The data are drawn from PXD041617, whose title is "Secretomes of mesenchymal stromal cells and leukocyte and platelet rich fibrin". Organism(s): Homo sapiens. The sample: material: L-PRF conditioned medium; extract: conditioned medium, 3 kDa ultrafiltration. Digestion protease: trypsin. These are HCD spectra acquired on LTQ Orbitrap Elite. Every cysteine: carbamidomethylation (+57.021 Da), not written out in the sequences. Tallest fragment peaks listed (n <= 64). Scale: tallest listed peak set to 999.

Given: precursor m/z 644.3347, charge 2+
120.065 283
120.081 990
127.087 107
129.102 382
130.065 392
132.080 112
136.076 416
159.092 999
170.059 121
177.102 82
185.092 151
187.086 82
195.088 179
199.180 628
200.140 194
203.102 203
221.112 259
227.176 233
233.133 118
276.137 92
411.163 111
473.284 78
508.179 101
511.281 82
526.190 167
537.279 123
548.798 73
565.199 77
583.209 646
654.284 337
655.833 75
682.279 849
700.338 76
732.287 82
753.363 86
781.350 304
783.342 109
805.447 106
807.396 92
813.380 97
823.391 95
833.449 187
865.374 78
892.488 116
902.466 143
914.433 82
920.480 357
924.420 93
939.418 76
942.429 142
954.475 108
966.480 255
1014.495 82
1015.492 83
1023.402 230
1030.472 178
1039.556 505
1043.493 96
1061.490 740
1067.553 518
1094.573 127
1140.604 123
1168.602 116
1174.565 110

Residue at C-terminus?
Threonine (T)

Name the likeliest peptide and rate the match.
ILTERGYSFTT
Conf.: near certain

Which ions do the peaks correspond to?
y1+: 120.065
immonium F: 120.081
immonium Y: 136.076
a2+: 199.180
y2-H2O+: 203.102
y2+: 221.112
b2+: 227.176
y7-H2O+: 813.380
b7+: 833.449
a8+: 892.488
b8-H2O+: 902.466
b8+: 920.480
y8-H2O+: 942.429
a9+: 1039.556
y9-H2O+: 1043.493
y9+: 1061.490
b9+: 1067.553
a10+: 1140.604
b10+: 1168.602
y10+: 1174.565

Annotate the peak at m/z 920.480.
Peak at m/z 920.480, assigned b8+: the first 8 residues (ILTERGYS), charge 1+.

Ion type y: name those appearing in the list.
y1, y2, y9 and y10.

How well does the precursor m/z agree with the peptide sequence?
Calculation gives m/z 644.3326, hence an error of +3.2 ppm.

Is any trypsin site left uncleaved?
n = 1; after R5.